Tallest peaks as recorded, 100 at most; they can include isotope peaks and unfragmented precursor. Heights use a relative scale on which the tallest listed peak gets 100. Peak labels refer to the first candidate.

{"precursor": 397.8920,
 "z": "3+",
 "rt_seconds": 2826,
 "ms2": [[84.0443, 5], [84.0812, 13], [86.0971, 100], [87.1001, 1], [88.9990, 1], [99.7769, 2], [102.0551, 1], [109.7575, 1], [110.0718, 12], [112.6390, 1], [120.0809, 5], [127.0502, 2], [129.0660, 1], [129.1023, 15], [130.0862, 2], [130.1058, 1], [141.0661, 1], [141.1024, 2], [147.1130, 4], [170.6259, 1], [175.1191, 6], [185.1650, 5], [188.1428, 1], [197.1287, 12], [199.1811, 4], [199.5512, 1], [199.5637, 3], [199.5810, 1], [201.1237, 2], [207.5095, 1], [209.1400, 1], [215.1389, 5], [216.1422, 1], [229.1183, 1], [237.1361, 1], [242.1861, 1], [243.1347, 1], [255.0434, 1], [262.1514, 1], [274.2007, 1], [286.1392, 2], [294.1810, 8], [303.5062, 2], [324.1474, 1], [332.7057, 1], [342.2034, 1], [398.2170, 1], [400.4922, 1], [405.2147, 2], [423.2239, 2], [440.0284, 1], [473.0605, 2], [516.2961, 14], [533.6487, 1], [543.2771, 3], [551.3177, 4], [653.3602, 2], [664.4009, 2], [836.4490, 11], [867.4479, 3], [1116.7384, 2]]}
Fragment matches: 86.0971 [L/I immonium], 129.1023 [y(1)-H2O], 84.0812 [K-NH3 immonium], 836.4490 [y(7)], 294.1810 [y(2)], 120.0809 [F immonium], 215.1389 [a(2)], 84.0443 [E-H2O immonium], 147.1130 [y(1)], 551.3177 [y(4)], 405.2147 [y(3)-H2O], 664.4009 [y(5)], 423.2239 [y(3)], 201.1237 [internal DL-CO], 286.1392 [internal IGD], 130.0862 [y(1)-NH3], 332.7057 [y(5)++], 243.1347 [b(2)], 102.0551 [a(1)], 229.1183 [internal DL], 242.1861 [internal LK], 87.1001 [L/I immonium M+1], 216.1422 [a(2) M+1], 130.1058 [y(1)-H2O M+1]
Suggested sequence: ELIGDLKEFK (very high)
Molecular formula: C55H90N12O17
Mass error: -0.4 ppm
Matched intensity: 66%
Backbone bonds with an ion: 7 of 9
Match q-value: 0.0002
Neutral mass: 1190.654 Da

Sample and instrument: The biological source of the sample is Schistosoma mansoni. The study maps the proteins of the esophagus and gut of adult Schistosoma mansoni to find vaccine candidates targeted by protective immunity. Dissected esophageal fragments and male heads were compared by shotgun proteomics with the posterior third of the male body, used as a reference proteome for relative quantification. Experimental condition: material: esophageal fragment; time: adult, 45 days after mouse infection. Proteolysis was carried out with trypsin.